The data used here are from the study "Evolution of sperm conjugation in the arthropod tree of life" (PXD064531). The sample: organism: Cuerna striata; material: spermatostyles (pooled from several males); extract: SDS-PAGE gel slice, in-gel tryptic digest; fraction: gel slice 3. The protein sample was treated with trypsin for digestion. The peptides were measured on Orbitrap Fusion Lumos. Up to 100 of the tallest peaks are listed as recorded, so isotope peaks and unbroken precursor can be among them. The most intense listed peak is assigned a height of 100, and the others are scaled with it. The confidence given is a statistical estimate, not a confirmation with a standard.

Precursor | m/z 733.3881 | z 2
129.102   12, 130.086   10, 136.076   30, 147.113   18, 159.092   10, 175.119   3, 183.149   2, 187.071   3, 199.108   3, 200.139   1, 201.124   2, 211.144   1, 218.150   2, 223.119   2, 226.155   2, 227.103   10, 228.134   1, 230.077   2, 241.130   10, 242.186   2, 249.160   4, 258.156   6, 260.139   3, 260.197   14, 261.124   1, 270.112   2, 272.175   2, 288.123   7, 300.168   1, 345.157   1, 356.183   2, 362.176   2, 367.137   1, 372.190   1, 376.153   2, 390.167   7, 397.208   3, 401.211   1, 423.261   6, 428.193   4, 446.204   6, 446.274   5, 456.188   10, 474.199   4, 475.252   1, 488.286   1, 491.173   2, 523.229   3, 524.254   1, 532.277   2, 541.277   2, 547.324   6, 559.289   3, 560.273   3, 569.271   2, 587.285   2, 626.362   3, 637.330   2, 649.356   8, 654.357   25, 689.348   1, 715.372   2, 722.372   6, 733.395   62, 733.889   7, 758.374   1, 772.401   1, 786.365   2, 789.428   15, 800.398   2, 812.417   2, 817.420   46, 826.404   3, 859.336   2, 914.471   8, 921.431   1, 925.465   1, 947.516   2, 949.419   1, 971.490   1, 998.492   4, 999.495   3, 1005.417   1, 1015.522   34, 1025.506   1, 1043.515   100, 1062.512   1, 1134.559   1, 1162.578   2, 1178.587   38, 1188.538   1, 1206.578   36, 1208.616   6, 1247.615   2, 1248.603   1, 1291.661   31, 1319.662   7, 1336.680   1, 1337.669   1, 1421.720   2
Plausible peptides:
* TRPLGEYPEYIK, 99%
Formula: C68H104N16O20 | Explained intensity: 70% | Cleavages seen: 8 of 11 | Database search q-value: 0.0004 | Termini: one end was not made by the enzyme | Order not shown by the fragments: T1-R2, P3-L4, G5-E6
Peak assignments: 147.113 is y1; 260.197 is y2; 423.261 is y3; 649.356 is y5; 812.417 is y6; 998.492 is y8; 1208.616 is y10; 258.156 is b2; 654.357 is b6; 817.420 is b7; 914.471 is b8; 1043.515 is b9; 1206.578 is b10; 1319.662 is b11; 129.102 is y1-H2O; 130.086 is y1-NH3; 242.186 is y2-H2O; 241.130 is b2-NH3; 637.330 is b6-NH3; 800.398 is b7-NH3; 1025.506 is b9-H2O; 626.362 is a6; 789.428 is a7; 1015.522 is a9; 1178.587 is a10; 1291.661 is a11; 183.149 is PL-CO internal; 187.071 is GE internal; 199.108 is PE-CO internal; 211.144 is PL internal; 227.103 is PE internal; 261.124 is YP internal; 390.167 is EYP internal; 397.208 is PLGE internal; 560.273 is PLGEY internal; 136.076 is imm Y; 999.495 is y8+i